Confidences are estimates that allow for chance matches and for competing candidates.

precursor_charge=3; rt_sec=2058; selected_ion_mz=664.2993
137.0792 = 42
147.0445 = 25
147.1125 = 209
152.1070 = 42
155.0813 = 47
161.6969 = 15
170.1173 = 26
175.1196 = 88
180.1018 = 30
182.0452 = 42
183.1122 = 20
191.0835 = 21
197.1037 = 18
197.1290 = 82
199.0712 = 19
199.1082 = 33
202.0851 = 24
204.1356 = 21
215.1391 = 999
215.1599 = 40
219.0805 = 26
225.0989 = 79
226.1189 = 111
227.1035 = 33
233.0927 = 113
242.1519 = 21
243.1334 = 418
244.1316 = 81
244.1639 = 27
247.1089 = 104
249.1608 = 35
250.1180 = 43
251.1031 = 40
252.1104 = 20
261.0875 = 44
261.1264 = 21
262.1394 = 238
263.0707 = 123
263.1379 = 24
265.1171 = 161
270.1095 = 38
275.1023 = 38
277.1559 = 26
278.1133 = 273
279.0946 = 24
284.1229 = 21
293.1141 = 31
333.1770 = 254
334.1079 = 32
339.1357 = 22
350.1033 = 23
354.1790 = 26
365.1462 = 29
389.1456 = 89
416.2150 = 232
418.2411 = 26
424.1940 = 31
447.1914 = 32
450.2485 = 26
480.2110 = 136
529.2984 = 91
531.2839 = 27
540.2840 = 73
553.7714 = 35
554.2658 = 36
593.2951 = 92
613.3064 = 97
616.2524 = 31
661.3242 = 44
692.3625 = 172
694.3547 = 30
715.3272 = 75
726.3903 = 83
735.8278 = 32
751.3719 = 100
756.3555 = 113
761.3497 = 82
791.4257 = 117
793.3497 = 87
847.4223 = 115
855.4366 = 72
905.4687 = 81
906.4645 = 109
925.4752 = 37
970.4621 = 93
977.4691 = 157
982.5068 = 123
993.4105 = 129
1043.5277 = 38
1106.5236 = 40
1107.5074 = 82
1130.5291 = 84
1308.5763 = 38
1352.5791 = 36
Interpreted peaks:
147.11	y1
262.14	y2
333.18	y3
480.21	y4
593.30	y5
756.36	y6
855.44	y7
970.46	y8
1107.51	y9
554.27	y9++
1308.58	y11
793.35	y13++
243.13	b2
244.13	y2-H2O
416.22	y4-CH4SO
529.30	y5-CH4SO
692.36	y6-CH4SO
791.43	y7-CH4SO
761.35	y13-CH4SO++
215.14	a2
334.11	internal M(ox)AD
365.15	internal YNS
447.19	internal IM(ox)AD
Hits:
1. LEYNYNSHN(deam)VYIM(ox)ADK (confidence 85%)
2. LEYNYN(deam)SHNVYIM(ox)ADK (confidence 5%)
3. LEYN(deam)YNSHNVYIM(ox)ADK (confidence 5%)
Localization is not certain.
Modifications: deamidation on N9 and oxidation on M13
Calculated monoisotopic mass: 1989.8778 Da
Precursor mass error: -0.9 ppm
Cleavages seen: 12 of 15
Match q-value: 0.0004
Protein match: Green fluorescent protein (GFP, P42212)
Species: Aequorea victoria
Precursor neutral mass: 1989.876 Da

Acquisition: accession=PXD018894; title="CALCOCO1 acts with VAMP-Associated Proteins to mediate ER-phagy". The analysed material came from Homo sapiens. Sample conditions: strain: Flp-In T-REx HEK293; material: cell lysate; genotype: stable expression of EGFP-CALCOCO1; treatment: bait: EGFP-CALCOCO1; extract: GFP immunoprecipitate. Proteolysis was carried out with trypsin. How were the spectra acquired? On Q Exactive, using HCD.